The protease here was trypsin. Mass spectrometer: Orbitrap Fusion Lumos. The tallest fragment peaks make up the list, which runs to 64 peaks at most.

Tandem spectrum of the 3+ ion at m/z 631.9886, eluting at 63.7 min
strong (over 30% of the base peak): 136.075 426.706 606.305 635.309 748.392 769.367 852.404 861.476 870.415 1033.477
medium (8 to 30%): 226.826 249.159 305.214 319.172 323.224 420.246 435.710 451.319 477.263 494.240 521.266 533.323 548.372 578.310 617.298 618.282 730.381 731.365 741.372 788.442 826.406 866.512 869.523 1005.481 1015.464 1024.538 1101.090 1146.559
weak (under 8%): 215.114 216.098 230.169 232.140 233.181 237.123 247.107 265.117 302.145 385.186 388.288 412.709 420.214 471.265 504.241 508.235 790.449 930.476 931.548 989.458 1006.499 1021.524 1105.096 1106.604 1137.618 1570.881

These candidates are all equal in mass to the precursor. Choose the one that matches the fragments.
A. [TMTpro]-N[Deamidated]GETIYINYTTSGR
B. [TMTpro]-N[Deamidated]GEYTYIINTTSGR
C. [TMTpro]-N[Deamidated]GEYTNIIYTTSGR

B, which is [TMTpro]-N[Deamidated]GEYTYIINTTSGR.

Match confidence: 99%
Marked peaks: 232.140 y2, 319.172 y3, 420.214 y4, 521.266 y5, 635.309 y6, 748.392 y7, 861.476 y8, 1024.538 y9, 477.263 b2, 606.305 b3, 769.367 b4, 870.415 b5, 1033.477 b6, 1146.559 b7, 215.114 y2-NH3, 302.145 y3-NH3, 504.241 y5-NH3, 617.298 y6-H2O, 618.282 y6-NH3, 730.381 y7-H2O, 731.365 y7-NH3, 852.404 b5-H2O, 1015.464 b6-H2O, 578.310 a3, 741.372 a4, 1005.481 a6, 216.098 internal NT, 237.123 internal YT-CO, 247.107 internal YT-H2O, 265.117 internal YT, 136.075 Y immonium, 305.214 cleaved tag